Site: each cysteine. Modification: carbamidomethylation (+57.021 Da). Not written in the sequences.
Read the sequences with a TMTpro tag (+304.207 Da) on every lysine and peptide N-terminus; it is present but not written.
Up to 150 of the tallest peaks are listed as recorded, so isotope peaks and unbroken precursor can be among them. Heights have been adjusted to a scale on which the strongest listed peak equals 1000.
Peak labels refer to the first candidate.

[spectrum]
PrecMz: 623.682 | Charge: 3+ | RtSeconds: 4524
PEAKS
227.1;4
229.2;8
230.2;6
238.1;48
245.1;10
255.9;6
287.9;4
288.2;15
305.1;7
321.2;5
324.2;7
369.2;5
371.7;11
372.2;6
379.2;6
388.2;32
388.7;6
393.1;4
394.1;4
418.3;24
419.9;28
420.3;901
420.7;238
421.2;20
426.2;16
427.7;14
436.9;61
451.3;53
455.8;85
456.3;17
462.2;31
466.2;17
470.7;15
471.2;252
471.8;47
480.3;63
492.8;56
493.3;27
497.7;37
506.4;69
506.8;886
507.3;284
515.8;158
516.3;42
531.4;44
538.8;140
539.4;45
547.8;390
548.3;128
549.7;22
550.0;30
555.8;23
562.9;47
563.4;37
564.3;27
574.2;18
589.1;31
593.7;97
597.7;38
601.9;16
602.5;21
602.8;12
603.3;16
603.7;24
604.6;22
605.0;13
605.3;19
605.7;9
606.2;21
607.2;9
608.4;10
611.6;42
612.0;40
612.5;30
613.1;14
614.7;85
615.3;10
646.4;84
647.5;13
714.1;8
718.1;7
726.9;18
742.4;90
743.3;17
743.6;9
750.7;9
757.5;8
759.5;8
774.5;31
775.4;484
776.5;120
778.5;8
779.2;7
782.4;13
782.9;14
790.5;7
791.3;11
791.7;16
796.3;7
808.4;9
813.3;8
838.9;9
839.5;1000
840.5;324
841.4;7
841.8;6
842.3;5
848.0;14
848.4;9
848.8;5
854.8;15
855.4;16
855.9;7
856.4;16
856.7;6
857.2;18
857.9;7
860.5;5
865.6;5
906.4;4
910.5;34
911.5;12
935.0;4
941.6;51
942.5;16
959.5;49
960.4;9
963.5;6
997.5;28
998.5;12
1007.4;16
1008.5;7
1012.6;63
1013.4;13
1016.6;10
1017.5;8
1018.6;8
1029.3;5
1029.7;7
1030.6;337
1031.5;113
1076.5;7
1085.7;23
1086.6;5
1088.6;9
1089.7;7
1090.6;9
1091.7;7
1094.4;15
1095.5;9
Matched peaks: 418.3 b1; 420.3 y7(2+); 455.8 y8(2+); 506.8 b7-H2O(2+); 515.8 b7(2+); 516.3 y4; 531.4 b2; 538.8 y10-H2O(2+); 547.8 y10(2+); 646.4 b3; 647.5 b3 iso1; 742.4 y6; 743.3 y6 iso1; 775.4 b4; 776.5 b4 iso1; 839.5 y7; 840.5 y7 iso1; 910.5 y8; 911.5 y8 iso1; 941.6 b6-H2O; 942.5 b6-H2O iso1; 959.5 b6; 960.4 b6 iso1; 997.5 y9; 998.5 y9 iso1; 1012.6 b7-H2O; 1013.4 b7-H2O iso1; 1030.6 b7; 1031.5 b7 iso1
Shortlist:
  ILDEPSAPPEVELR - almost certain, 99%
Modified residues: only the fixed ones
Molecular formula: C77[13C]7H138N18[15N]2O27
Matched intensity: 65%
Protein match: Putative DNA-binding protein (KY5_1438c, A0A291Q4M8)
Organism: Streptomyces formicae
Order not fixed by the main ion series: P9-E10, V11-R14

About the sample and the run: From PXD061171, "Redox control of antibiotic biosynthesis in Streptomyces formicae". The sample analysed here came from Streptomyces formicae. The sample: material: whole-cell biomass; medium: SFM agar; time: 5 days growth. Peptides were generated by digestion with trypsin. Instrument: Orbitrap Eclipse; fragmentation: CID. Fragment m/z values are accurate only to about 0.5.